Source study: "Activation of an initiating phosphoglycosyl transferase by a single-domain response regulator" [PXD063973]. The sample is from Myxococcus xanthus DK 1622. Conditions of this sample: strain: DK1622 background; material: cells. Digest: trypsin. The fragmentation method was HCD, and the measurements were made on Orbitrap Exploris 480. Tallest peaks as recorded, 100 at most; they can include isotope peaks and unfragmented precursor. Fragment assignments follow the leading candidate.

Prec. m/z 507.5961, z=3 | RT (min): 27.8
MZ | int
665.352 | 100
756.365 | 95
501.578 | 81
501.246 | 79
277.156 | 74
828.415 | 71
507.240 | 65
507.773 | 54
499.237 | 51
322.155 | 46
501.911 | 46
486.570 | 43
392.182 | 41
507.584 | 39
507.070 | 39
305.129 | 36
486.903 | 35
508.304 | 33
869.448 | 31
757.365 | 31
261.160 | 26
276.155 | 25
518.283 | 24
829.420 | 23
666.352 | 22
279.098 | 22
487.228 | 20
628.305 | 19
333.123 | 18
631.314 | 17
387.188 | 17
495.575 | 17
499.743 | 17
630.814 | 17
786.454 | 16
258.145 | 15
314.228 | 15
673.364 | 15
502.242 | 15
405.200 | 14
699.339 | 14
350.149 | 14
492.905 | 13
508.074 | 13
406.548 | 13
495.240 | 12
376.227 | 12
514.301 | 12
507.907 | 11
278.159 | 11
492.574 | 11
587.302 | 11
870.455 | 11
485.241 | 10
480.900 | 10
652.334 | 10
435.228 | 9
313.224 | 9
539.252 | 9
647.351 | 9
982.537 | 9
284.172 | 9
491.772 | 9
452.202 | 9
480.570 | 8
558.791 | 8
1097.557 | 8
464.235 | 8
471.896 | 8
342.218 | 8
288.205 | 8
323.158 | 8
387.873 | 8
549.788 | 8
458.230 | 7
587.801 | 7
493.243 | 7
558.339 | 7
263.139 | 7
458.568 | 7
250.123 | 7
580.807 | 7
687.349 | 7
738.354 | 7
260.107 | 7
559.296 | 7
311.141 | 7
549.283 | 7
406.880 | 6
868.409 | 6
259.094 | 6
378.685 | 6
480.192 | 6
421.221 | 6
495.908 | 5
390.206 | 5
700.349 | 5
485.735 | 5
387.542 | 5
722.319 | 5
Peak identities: y2 +HK = 284.172, y5 +SQE = 628.305, y6 +A = 699.339, y7 +G = 756.365, y7^2 = 378.685, y8 +L = 869.448, y8^2 = 435.228, y9 +L = 982.537, y9^2 = 491.772, y10 +D = 1097.557, y10^2 = 549.283, y11^2 +Y = 630.814, b2 +FL = 261.160, b4 +YD = 539.252, b5 +L = 652.334, y7-H2O = 738.354, y10^2 13C = 549.788, y11^2 13C = 631.314, y6 13C = 700.349, y7 13C = 757.365, y8 13C = 870.455
Top candidate: FLYDLLGASQEHK
Confidence: very strong
Mods: none; Elemental formula: C70H105N17O21; Monoisotopic mass: 1519.7671 Da; Mass error: -0.4 ppm; Matched intensity: 18%; Cleavages seen: 8 of 12; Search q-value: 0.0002; Protein's organism: Myxococcus xanthus; Termini: one end was not made by the enzyme